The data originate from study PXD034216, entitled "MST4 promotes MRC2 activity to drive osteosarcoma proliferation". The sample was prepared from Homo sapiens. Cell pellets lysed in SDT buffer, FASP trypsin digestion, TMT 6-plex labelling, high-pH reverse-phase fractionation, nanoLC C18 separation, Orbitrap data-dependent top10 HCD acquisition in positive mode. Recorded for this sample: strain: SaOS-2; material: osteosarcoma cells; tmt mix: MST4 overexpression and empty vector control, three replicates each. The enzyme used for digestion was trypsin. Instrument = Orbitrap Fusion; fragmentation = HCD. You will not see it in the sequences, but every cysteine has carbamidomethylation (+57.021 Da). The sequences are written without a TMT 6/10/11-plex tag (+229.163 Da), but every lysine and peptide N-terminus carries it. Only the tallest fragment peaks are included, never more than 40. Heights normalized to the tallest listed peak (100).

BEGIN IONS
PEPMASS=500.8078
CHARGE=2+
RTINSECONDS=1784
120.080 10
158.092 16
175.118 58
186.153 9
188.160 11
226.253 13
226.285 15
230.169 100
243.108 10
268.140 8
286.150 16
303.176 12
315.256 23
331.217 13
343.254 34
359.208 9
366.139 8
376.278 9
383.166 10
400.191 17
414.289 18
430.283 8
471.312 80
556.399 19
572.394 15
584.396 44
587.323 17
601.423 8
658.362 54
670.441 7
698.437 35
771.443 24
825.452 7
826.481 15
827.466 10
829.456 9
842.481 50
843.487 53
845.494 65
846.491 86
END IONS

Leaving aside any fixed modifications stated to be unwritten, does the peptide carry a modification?
Nope.

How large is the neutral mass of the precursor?
A neutral mass of 999.601 Da follows from (m/z − 1.00728) × 2.

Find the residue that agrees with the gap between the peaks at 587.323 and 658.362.
Spacing 71.039 -> alanine (A), residue mass 71.037.

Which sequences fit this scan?
LAGLNQR, 0.99

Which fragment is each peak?
158.09 (y1-NH3+) | 175.12 (y1+) | 230.17 (intact tag) | 243.11 (int. NQ) | 286.15 (y2-NH3+) | 303.18 (y2+) | 315.26 (a1+) | 343.25 (b1+) | 400.19 (y3-NH3+) | 414.29 (b2+) | 471.31 (b3+) | 556.40 (a4+) | 584.40 (b4+) | 587.32 (y5+) | 658.36 (y6+) | 670.44 (a5+) | 698.44 (b5+)

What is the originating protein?
Utrophin (UTRN, P46939), residues 2058 to 2064.

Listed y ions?
y1, y2, y5 and y6.